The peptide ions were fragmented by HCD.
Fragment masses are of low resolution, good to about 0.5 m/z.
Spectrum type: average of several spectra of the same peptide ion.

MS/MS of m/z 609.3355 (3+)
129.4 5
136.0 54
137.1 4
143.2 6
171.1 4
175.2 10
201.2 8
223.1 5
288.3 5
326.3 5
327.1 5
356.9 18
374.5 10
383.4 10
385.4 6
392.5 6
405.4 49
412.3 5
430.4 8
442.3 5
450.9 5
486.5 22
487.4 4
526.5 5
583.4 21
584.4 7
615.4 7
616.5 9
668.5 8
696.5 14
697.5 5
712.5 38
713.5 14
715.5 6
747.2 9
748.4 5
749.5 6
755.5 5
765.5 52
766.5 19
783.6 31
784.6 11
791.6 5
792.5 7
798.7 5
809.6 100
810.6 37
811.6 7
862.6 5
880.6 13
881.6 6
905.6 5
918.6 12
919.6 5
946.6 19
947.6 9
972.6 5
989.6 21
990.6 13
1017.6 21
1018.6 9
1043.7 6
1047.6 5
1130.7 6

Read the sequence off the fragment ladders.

Precursor record: m/z 609.3355 | charge 3+ | neutral mass 1824.985 Da.

Beginning at water plus a proton (19.018), read the y ions from the C-terminus:
y1 175.2: +156.2 = R
y2 288.3: +113.1 = L/I
y3 385.4: +97.1 = P
y4 486.5: +101.1 = T
y5 615.4: +128.9 = E
y6 712.5: +97.1 = P
y7 809.6: +97.1 = P
y8 880.6: +71.0 = A
y9 1043.7: +163.1 = Y
y10 1130.7: +87.0 = S
MH+ - last y ion: 695.3 = a gap of unknown composition

The b series is read from the N-terminus and starts from a proton (1.007):
b ion 412.3: +411.3 = a gap of unknown composition
b ion 526.5: +114.2 = N
b ion 583.4: +56.9 = G
b ion 696.5: +113.1 = L/I
b ion 783.6: +87.1 = S
b ion 946.6: +163.0 = Y
b ion 1017.6: +71.0 = A

Together the steps give [gap 411.3]NGLSYAPPETPLR, with each open stretch written as its mass. L is written for L/I.

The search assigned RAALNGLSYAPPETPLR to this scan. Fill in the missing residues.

411.3: RAAL, 411.259 by calculation
The peptide's calculated mass is 1824.985 Da.

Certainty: 99%
Assigned peaks: immonium Y = 136.0, y1 = 175.2, y2 = 288.3, y6++ = 356.9, b8-H2O++ = 383.4, y3 = 385.4, b8++ = 392.5, y7++ = 405.4, b4 = 412.3, y4 = 486.5, y4 isotope = 487.4, b5 = 526.5, b6 = 583.4, b6 isotope = 584.4, y5 = 615.4, a7 = 668.5, b7 = 696.5, b7 isotope = 697.5, y6 = 712.5, y6 isotope = 713.5, b8-H2O = 765.5, b8-H2O isotope = 766.5, b8 = 783.6, b8 isotope = 784.6, y7-NH3 = 792.5, y7 = 809.6, y7 isotope = 810.6, y8-H2O = 862.6, y8 = 880.6, y8 isotope = 881.6, a9 = 918.6, b9 = 946.6, b9 isotope = 947.6, a10 = 989.6, b10 = 1017.6, b10 isotope = 1018.6, y9 = 1043.7, y10 = 1130.7